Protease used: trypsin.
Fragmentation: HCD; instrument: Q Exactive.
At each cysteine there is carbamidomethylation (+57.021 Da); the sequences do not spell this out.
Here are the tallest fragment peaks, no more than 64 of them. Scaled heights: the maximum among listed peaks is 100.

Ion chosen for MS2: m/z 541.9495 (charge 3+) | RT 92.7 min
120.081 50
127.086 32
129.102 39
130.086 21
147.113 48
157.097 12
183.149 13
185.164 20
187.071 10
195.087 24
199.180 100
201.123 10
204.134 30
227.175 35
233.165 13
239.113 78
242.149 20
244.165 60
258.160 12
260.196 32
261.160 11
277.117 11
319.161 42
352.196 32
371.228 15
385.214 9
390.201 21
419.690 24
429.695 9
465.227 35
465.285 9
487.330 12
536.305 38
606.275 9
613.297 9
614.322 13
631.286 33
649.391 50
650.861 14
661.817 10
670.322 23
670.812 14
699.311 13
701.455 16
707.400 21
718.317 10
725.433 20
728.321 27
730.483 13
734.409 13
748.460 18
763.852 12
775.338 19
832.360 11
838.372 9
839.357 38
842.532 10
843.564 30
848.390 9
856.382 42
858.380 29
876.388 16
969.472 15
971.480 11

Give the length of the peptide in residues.
The peptide is 14 residues long.

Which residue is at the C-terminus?
Lysine, i.e. K.

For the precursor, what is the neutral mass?
Computed: 1622.827 Da. Method: (m/z − 1.00728) × 3.

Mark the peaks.
147.113 y1+ +K; 260.196 y2+ +I; 536.305 y4+ +FE; 649.391 y5+ +L; 748.460 y6+ +V; 631.286 b5+; 718.317 b6+ +S; 775.338 b7+ +G; 876.388 b8+ +T; 129.102 y1-H2O+; 130.086 y1-NH3+; 371.228 y3-H2O+; 127.086 b2-NH3++; 858.380 b8-H2O+; 429.695 b8-H2O++; 848.390 a8+; 390.201 internal-LFE; 120.081 Imm-F

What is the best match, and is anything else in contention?
IRDMDSGTVLFEIK
Posterior probability: 99%
Could also be: none